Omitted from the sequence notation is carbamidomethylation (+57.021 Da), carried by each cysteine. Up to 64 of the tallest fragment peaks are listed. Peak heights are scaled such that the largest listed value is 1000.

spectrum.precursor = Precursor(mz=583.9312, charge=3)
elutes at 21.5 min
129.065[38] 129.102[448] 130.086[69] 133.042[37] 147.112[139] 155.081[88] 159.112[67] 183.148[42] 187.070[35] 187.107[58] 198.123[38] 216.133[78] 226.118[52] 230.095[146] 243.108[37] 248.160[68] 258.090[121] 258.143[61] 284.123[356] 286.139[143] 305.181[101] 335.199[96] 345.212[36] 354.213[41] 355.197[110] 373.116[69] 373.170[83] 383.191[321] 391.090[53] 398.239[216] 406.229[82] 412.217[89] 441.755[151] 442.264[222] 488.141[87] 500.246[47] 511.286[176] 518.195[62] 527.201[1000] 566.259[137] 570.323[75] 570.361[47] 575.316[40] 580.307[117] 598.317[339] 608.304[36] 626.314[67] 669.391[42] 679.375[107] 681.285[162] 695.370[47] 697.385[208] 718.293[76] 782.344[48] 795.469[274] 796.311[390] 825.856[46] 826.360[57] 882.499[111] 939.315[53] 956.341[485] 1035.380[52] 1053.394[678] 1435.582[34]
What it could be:
#1 VSKPGEVPCDDCTGTK: firm
Modified residues: only the fixed ones
Elemental formula: C70H116N20O28S2
Calculated mass: 1748.7709 Da
Mass error: +0.5 ppm
Share of listed intensity explained: 77%
Residues whose order the peaks leave open: P4-E6
Labelled peaks: 129.102 [y1-H2O]; 130.086 [y1-NH3]; 133.042 [imm C(cam)]; 147.112 [y1]; 155.081 [int PG]; 159.112 [a2]; 187.070 [int GE]; 187.107 [b2]; 198.123 [int SK-H2O]; 216.133 [int SK]; 230.095 [int PC-CO]; 248.160 [y2]; 258.090 [int PC]; 284.123 [int PGE]; 286.139 [int GEV]; 305.181 [y3]; 373.116 [int PCD]; 383.191 [int PGEV]; 391.090 [int CDD]; 406.229 [y4]; 412.217 [int KPGE]; 488.141 [int PCDD]; 518.195 [y9-H2O²⁺]; 527.201 [y9²⁺]; 566.259 [y5]; 570.323 [a6]; 580.307 [b6-H2O]; 598.317 [b6]; 669.391 [a7]; 679.375 [b7-H2O]; 681.285 [y6]; 697.385 [b7]; 718.293 [y13²⁺]; 782.344 [y14²⁺]; 796.311 [y7]; 825.856 [y15²⁺]; 826.360 [y15²⁺ 13C]; 939.315 [y8-NH3]; 956.341 [y8]; 1035.380 [y9-H2O]; 1053.394 [y9]; 1435.582 [y13]

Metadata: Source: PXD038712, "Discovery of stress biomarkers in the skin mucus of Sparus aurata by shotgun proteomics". The sample was obtained from Sparus aurata. Conditions of this sample: material: skin mucus; treatment: hypoxia. The proteins were cleaved with trypsin. Note that the instrument was Q Exactive.